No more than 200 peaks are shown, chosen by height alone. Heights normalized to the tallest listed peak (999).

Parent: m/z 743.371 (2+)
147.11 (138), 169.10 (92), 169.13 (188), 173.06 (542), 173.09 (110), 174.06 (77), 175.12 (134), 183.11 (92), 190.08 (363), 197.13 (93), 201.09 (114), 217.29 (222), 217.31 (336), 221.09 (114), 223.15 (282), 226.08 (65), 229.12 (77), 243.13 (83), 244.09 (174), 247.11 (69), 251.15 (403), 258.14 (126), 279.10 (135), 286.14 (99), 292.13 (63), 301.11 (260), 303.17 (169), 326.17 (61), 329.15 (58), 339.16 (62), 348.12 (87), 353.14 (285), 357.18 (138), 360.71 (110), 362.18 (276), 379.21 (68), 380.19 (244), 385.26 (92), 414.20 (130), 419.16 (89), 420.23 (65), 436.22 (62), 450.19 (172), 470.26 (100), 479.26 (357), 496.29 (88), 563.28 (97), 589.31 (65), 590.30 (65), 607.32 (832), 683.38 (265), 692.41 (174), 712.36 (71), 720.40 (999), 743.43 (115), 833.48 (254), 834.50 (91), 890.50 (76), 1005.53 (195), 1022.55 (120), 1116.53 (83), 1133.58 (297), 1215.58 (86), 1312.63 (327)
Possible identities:
1. HIEVQILGDQYGN [99%]
Formula: C65H100N18O22; Theoretical neutral mass: 1484.7260 Da; Cleavages seen: 10 of 12; Protein: Pyruvate carboxylase, mitochondrial (PC, P11498); Protein positions: 244-256; Organism: Homo sapiens; Precursor neutral mass: 1484.727 Da; Termini: one end was not made by the enzyme
Peaks accounted for:
y2-NH3	173.06
y2-NH3 iso1	174.06
y2	190.08
int(YG)	221.09
a2	223.15
int(EV)	229.12
int(IE)	243.13
int(DQ)	244.09
b2	251.15
int(LGD)	286.14
int(QY)	292.13
int(GDQ)	301.11
int(EVQ-H2O)	339.16
y3	353.14
int(EVQ)	357.18
b6^2	360.71
b3-H2O	362.18
b3	380.19
int(LGDQ)	414.20
int(IEVQ)	470.26
b4	479.26
b5-H2O	589.31
b5-NH3	590.30
b5	607.32
a6	692.41
b6	720.40
b7	833.48
b8	890.50
b9	1005.53
b10	1133.58

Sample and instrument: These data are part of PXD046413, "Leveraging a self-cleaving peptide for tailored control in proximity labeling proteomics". Material from Homo sapiens was analysed. Sample conditions: material: cells; extract: streptavidin pull-down of biotinylated proteins. Proteolysis was carried out with trypsin. For these measurements the instrument was Q Exactive HF. The peak lists were processed by MaxQuant, which moves fragments of known charge to their 1+ m/z.